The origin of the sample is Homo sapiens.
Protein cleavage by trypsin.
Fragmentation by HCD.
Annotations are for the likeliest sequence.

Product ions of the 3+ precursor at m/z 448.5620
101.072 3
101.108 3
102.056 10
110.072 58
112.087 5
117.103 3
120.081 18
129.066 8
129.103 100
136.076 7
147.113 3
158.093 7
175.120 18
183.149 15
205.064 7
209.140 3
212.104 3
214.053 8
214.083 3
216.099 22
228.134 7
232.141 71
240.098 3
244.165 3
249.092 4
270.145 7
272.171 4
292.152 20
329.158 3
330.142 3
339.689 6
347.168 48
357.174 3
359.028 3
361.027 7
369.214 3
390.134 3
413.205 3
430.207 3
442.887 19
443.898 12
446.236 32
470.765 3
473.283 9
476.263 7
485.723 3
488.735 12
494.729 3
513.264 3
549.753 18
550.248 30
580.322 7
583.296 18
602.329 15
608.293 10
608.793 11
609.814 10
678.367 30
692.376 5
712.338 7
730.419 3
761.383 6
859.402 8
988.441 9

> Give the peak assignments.
175.120 → y1
232.141 → y2
347.168 → y3
446.236 → y4
583.296 → y5
292.152 → y5 2+
712.338 → y6
859.402 → y7
430.207 → y7 2+
988.441 → y8
494.729 → y8 2+
608.293 → y10 2+
761.383 → b6
158.093 → y1-NH3
329.158 → y3-H2O
330.142 → y3-NH3
485.723 → y8-H2O 2+
549.753 → y9-H2O 2+
550.248 → y9-NH3 2+
101.108 → a1
442.887 → p-NH3 3+
228.134 → int. VQ
101.072 → Imm-Q
102.056 → Imm-E
110.072 → Imm-H
112.087 → Imm-R-NH3
120.081 → Imm-F
608.793 → y10 2+ M+1

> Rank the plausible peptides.
KVQEFEHVN(deam)GR
P(correct): 99%

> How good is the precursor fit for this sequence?
Referenced to the computed m/z of 448.5616, the error is +0.9 ppm.